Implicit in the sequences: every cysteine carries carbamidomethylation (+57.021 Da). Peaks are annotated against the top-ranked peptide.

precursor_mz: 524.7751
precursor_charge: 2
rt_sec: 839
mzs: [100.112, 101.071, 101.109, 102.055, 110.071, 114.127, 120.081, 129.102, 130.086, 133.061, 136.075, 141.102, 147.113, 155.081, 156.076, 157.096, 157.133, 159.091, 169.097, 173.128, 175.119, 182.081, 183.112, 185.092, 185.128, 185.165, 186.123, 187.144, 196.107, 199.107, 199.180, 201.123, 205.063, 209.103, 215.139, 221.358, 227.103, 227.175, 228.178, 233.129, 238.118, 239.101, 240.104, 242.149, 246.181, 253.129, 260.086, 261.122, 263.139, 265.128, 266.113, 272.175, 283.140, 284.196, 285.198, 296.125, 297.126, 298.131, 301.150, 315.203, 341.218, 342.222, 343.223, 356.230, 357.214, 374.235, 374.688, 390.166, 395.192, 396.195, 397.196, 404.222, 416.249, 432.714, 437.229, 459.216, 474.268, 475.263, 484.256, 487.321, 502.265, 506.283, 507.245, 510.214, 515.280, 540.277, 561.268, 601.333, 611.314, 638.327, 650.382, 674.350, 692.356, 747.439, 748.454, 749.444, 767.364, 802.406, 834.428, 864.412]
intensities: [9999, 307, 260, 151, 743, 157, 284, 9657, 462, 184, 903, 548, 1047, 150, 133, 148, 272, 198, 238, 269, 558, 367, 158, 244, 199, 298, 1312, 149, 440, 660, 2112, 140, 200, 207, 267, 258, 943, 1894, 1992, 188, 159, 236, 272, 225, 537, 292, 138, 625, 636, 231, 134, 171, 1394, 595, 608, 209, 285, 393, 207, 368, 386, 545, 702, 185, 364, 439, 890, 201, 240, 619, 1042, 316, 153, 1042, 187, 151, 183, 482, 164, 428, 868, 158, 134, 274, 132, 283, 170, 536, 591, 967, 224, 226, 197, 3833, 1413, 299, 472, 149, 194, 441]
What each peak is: Imm-E (102.055) | Imm-Y (136.075) | a2 (157.133) | y1 (175.119) | b2 (185.128) | y4 (404.222) | y8^2+ (432.714) | y5 (475.263) | y6 (638.327) | y7 (767.364) | y8 (864.412)
Match: LAPEYAATGR (0.80)
Precursor neutral mass: 1047.536 Da

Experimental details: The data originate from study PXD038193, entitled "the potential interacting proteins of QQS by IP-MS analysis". Organism: Arabidopsis thaliana. Conditions of this sample: material: anthers; time: flower stage 12-15; genotype: QQS overexpression (35S:QQS-GFP); extract: anti-GFP immunoprecipitation. enzyme=trypsin. Acquired on LTQ with HCD.